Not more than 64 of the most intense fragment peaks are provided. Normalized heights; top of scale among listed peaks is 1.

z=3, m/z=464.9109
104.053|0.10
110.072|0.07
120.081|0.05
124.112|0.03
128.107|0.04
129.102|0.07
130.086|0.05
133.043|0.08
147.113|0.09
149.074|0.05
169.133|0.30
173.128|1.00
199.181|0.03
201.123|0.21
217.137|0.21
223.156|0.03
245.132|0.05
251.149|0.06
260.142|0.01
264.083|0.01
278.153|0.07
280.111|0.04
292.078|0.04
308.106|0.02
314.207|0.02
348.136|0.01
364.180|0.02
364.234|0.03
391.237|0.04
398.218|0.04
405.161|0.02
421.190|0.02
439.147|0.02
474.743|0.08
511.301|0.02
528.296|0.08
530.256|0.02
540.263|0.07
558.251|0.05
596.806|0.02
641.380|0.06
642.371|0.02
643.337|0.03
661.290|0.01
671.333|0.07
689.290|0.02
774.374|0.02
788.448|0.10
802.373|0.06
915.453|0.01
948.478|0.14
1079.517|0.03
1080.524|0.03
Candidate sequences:
1. SLLMC[Carbamidomethyl]FLHIMK: near certain, 99%
Monoisotopic mass: 1391.7128 Da
Error: -1.4 ppm
Intensity explained: 81%
Protein match: Dedicator of cytokinesis protein 10 (DOCK10, Q96BY6)
Neutral mass: 1391.711 Da
Fragment ions: 173.13 -> a2 | 217.14 -> int(LM-CO) | 201.12 -> b2 | 948.48 -> y7 | 788.45 -> y6 | 104.05 -> imm. M | 147.11 -> y1 | 528.30 -> y4 | 133.04 -> imm. C(cam) | 474.74 -> y7^2 | 278.15 -> y2 | 129.10 -> y1-H2O | 540.26 -> y8^2 | 110.07 -> imm. H | 251.15 -> int(LH) | 641.38 -> y5 | 130.09 -> y1-NH3 | 245.13 -> int(LM) | 120.08 -> imm. F | 558.25 -> int(C[Carbamidomethyl]FLH) | 391.24 -> y3 | 398.22 -> int(FLH) | 292.08 -> int(MC[Carbamidomethyl]) | 280.11 -> int(C[Carbamidomethyl]F-CO) | 223.16 -> int(LH-CO) | 364.23 -> int(LHI) | 1080.52 -> y8+i | 1079.52 -> y8 | 439.15 -> int(MC[Carbamidomethyl]F) | 308.11 -> int(C[Carbamidomethyl]F) | 596.81 -> y9^2 | 511.30 -> int(FLHI) | 421.19 -> int(C[Carbamidomethyl]FL) | 405.16 -> int(LMC[Carbamidomethyl]) | 314.21 -> b3 | 260.14 -> y2-H2O | 264.08 -> int(MC[Carbamidomethyl]-CO)

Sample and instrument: The sample was taken from Homo sapiens. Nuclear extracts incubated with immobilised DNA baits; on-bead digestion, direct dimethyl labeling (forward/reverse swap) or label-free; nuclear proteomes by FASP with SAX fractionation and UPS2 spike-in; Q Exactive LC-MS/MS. Sample conditions: material: peripheral blood mononuclear cell nuclear extract; treatment: none (nuclear proteome); extract: nuclear extract, FASP digest; method: label-free, SAX fractionation; fraction: SAX pH 4. Proteins were proteolysed with trypsin. Fragmented using HCD.